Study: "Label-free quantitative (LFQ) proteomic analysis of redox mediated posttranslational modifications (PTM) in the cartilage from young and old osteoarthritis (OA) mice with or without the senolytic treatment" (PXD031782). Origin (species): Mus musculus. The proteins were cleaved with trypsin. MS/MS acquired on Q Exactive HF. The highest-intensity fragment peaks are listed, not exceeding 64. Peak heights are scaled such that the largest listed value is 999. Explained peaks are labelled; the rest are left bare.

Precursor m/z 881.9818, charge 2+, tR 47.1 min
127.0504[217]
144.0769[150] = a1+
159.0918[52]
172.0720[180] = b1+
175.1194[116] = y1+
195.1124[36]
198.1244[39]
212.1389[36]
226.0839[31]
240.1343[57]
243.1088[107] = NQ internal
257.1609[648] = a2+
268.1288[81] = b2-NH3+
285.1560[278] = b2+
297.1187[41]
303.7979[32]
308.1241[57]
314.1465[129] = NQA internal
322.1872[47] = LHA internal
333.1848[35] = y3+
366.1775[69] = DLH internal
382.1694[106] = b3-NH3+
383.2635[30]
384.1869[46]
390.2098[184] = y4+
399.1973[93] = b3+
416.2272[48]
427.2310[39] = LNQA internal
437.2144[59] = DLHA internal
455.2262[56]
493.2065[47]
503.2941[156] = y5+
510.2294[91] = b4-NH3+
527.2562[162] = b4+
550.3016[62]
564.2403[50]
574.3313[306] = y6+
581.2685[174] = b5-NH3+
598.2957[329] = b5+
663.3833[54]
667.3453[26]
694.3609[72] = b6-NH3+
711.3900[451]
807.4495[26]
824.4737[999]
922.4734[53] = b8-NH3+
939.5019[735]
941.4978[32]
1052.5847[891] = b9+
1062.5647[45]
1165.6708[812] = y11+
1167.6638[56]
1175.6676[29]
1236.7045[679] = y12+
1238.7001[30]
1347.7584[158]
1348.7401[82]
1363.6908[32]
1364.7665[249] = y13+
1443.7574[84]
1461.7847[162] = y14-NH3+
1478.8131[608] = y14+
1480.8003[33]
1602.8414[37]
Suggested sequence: (cam)-NLNQALLDLHALGSAR [likely]
Observed mass: 1761.949 Da